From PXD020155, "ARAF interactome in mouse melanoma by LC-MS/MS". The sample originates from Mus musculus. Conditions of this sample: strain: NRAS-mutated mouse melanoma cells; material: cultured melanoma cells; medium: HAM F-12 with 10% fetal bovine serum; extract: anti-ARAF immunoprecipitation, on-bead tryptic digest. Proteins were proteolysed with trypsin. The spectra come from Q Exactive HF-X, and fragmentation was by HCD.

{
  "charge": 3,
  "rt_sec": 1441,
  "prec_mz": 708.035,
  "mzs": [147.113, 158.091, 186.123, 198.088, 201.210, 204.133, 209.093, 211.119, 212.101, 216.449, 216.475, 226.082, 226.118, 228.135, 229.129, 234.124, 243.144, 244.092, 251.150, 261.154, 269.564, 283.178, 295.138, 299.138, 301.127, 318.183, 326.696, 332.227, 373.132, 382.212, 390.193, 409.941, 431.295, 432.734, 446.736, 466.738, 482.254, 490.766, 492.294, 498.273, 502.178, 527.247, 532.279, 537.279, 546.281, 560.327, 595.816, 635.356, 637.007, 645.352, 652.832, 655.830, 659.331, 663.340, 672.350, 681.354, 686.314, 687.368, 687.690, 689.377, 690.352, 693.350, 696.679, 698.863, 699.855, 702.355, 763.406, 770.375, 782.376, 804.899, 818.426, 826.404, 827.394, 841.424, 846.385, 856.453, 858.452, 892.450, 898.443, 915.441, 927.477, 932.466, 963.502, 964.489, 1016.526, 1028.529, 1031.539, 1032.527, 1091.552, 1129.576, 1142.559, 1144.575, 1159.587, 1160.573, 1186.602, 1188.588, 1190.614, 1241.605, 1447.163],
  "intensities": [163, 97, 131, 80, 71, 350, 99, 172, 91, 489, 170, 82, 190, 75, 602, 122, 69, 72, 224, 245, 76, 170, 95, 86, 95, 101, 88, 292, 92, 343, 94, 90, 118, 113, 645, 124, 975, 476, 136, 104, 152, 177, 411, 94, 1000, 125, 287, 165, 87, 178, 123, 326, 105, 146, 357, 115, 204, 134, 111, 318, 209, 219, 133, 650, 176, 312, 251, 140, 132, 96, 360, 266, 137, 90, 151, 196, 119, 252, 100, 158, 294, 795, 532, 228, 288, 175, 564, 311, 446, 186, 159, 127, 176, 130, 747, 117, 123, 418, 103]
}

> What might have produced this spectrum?
1) LHREVQEAQVNEEEVKGK | 0.99

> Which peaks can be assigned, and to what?
546.281 (b9²⁺); 482.254 (b8²⁺); 932.466 (y8); 446.736 (b7²⁺); 1031.539 (y9); 963.502 (b8); 1091.552 (b9); 818.426 (y7); 672.350 (y6-NH3); 204.133 (y2); 382.212 (b6²⁺); 689.377 (y6); 702.355 (precursor-NH3³⁺); 927.477 (y16-H2O²⁺); 332.227 (y3); 595.816 (b10²⁺); 892.450 (b7); 763.406 (b6); 251.150 (b2); 1159.587 (y10); 635.356 (b5); 147.113 (y1); 1142.559 (y10-NH3); 915.441 (y8-NH3); 502.178 (internal NEEE); 186.123 (y2-H2O); 466.738 (y8²⁺); 652.832 (b11²⁺); 1190.614 (b10); 431.295 (y4); 318.183 (b5²⁺); 537.279 (b9-H2O²⁺); 373.132 (internal NEE); 226.082 (internal NE-H2O); 228.135 (internal VQ); 244.092 (internal NE)

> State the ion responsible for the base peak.
The m/z 546.281 peak is b9²⁺, meaning the first 9 residues (LHREVQEAQ), charge 2+.

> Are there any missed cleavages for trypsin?
Cleavage did not occur after R3 and K16; the total is 2.